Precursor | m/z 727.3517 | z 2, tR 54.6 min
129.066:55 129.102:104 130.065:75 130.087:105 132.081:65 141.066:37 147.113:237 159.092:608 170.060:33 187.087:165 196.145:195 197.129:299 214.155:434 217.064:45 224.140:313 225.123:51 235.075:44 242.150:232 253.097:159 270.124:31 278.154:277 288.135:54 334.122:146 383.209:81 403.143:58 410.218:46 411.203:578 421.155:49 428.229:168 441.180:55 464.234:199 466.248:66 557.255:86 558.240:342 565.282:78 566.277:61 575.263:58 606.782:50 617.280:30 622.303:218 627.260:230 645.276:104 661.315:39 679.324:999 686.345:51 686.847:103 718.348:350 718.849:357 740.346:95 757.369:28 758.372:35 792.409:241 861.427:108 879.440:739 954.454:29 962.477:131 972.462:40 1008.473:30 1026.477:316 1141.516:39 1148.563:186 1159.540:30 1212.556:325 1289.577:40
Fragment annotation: 129.102 (y1-H2O) | 130.087 (y1-NH3) | 147.113 (y1) | 159.092 (imm(W)) | 214.155 (a2) | 217.064 (int(M[+15.9949]S-H2O)) | 224.140 (b2-H2O) | 225.123 (b2-NH3) | 235.075 (int(M[+15.9949]S)) | 242.150 (b2) | 270.124 (int(TW-H2O)) | 278.154 (y2) | 288.135 (int(TW)) | 334.122 (int(WM[+15.9949])) | 403.143 (int(WM[+15.9949]S-H2O)) | 410.218 (b3-H2O) | 411.203 (b3-NH3) | 421.155 (int(WM[+15.9949]S)) | 428.229 (b3) | 464.234 (y3) | 557.255 (b4-H2O) | 558.240 (b4-NH3) | 565.282 (y4) | 575.263 (b4) | 606.782 (y10++) | 622.303 (y5) | 645.276 (b5-NH3) | 661.315 (y6-H2O) | 679.324 (y6) | 718.348 (p-H2O++) | 718.849 (p-H2O++ iso1) | 757.369 (b6-H2O) | 792.409 (y7) | 861.427 (y8-H2O) | 879.440 (y8) | 962.477 (y9-CH4SO) | 972.462 (b9-H2O) | 1008.473 (y9-H2O) | 1026.477 (y9) | 1148.563 (y10-CH4SO) | 1212.556 (y10) | 1289.577 (b11-H2O)
Rank 1: QLWM[+15.9949]SLGGTWMK [99%]
PTMs: oxidation on M4; Chemical formula: C66H100N16O17S2; Precursor error: -0.4 ppm; Explained intensity: 81%; Bonds covered: 10 of 11; From protein: Epidermal growth factor receptor kinase substrate 8 (EPS8, Q12929); Position in protein: 404-415; Protein's organism: Homo sapiens; Neutral mass: 1452.689 Da

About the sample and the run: The analysed material came from Homo sapiens. Digestion was done with trypsin. Frag. method: HCD.